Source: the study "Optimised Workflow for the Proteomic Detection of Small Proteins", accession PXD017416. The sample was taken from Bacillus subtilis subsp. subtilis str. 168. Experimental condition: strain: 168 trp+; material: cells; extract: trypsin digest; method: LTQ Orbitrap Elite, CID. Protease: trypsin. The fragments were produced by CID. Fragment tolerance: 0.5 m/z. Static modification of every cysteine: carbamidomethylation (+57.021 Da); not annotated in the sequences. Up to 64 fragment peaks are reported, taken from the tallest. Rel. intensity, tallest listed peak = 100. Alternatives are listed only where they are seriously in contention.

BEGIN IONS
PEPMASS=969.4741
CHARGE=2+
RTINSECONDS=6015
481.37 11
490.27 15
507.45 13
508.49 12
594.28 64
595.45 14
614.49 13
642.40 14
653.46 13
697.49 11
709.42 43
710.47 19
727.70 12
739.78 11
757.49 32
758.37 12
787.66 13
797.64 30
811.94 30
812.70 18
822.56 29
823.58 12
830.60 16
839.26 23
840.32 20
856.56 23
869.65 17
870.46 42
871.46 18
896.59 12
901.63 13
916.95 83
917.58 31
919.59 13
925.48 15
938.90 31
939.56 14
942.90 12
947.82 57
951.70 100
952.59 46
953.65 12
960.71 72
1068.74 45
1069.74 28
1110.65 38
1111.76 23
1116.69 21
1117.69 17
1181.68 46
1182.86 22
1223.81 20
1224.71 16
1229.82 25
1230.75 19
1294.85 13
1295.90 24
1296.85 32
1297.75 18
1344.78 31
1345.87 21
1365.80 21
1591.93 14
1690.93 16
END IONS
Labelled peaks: 507.45 [y5], 594.28 [y6 +S], 709.42 [y7 +D], 822.56 [y8 +I], 1068.74 [y10 +VF], 1181.68 [y11 +L], 1296.85 [y12 +D], 642.40 [b5], 757.49 [b6 +D], 870.46 [b7 +L], 1116.69 [b9 +VF], 1229.82 [b10 +I], 1344.78 [b11 +D], 1690.93 [b15], 614.49 [a5], 960.71 [precursor-H2O^2+], 595.45 [y6 isotope], 710.47 [y7 isotope], 758.37 [b6 isotope], 823.58 [y8 isotope], 871.46 [b7 isotope], 1069.74 [y10 isotope], 1117.69 [b9 isotope], 1182.86 [y11 isotope], 1230.75 [b10 isotope], 1297.75 [y12 isotope], 1345.87 [b11 isotope]
Peptide matches: {"FIEDHDLVFIDSGTTTK": "firm"}
Calculated mass: 1936.9418 Da
Mass error: -4.2 ppm
Share of listed intensity explained: 45%
From protein: HTH-type transcriptional regulator IolR (iolR, P46337)
Protein's organism: Bacillus subtilis